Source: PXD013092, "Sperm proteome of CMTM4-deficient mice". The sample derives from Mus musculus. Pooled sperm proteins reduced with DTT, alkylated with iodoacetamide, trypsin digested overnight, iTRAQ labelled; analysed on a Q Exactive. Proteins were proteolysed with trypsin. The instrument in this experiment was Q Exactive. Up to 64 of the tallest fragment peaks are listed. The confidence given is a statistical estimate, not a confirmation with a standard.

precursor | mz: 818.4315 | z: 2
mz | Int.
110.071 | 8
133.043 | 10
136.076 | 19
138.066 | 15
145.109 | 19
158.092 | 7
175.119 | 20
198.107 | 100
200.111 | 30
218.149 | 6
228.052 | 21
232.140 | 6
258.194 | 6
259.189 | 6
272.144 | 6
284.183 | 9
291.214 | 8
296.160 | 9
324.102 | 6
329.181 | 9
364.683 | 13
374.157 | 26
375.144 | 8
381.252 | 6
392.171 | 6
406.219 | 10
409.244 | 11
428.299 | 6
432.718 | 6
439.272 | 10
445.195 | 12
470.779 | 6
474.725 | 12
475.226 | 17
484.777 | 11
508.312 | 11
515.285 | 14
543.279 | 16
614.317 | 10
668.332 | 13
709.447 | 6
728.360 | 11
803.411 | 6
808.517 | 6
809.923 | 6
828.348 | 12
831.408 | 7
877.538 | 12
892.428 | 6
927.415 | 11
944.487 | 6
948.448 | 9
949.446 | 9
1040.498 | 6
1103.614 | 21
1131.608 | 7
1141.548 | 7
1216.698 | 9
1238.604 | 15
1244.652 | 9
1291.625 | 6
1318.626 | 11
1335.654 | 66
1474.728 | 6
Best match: (+144.10)-RPPTIVC(+57.02)YIC(+57.02)GR (prob. 99%)
Formula: C68[13C]3H118N21[15N]O18S2
Monoisotopic mass: 1634.8507 Da
Explained intensity: 43%
Bonds covered: 11 of 11
Source protein: RIKEN cDNA 1700034E13 gene (1700034E13Rik, Q9D2T6)
Residues: 4-15
Measured neutral mass: 1634.848 Da
Fragment annotation:
133.04	C(cam) immonium
136.08	Y immonium
145.11	whole tag
158.09	y1-NH3
175.12	y1
232.14	y2
296.16	int(PPT)
374.16	y3-H2O
375.14	y3-NH3
392.17	y3
409.24	int(PPTI)
484.78	b7++
508.31	int(PPTIV)
668.33	y11++
709.45	b5
808.52	b6
809.92	p-NH3++
828.35	y6
927.42	y7
1040.50	y8
1103.61	a8
1131.61	b8
1141.55	y9
1238.60	y10
1318.63	y11-NH3
1335.65	y11